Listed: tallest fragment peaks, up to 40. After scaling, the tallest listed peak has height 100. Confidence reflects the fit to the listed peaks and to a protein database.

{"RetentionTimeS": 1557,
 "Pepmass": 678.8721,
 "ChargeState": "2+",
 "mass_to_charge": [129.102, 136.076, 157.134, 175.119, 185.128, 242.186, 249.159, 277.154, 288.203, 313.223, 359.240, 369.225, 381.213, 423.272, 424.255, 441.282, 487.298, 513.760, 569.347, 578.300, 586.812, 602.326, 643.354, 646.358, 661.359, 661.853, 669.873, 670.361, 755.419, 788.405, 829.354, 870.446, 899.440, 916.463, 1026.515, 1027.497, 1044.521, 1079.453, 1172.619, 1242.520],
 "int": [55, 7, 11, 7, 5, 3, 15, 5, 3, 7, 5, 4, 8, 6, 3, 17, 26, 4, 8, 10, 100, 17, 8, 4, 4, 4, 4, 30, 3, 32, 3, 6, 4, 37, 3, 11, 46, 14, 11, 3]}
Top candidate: AIKQQWDGAALR 99%
Modified residues: none | Formula: C60H97N19O17 | Theoretical neutral mass: 1355.7310 Da | Explained intensity: 76% | Bond coverage: 10 of 11
Assigned peaks: 157.134 (a2); 175.119 (y1); 185.128 (b2); 242.186 (internal IK); 288.203 (y2); 313.223 (b3); 359.240 (y3); 423.272 (b4-H2O); 424.255 (b4-NH3); 441.282 (b4); 487.298 (y5); 513.760 (y9-H2O^2); 578.300 (y10-NH3^2); 586.812 (y10^2); 602.326 (y6); 643.354 (y11^2); 669.873 (prec-H2O^2); 670.361 (prec-NH3^2); 755.419 (b6); 788.405 (y7); 870.446 (b7); 899.440 (y8-NH3); 916.463 (y8); 1026.515 (y9-H2O); 1027.497 (y9-NH3); 1044.521 (y9); 1172.619 (y10)

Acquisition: Sample conditions: run type: standard. The fragmentation method was HCD. The peptides are synthetic standards.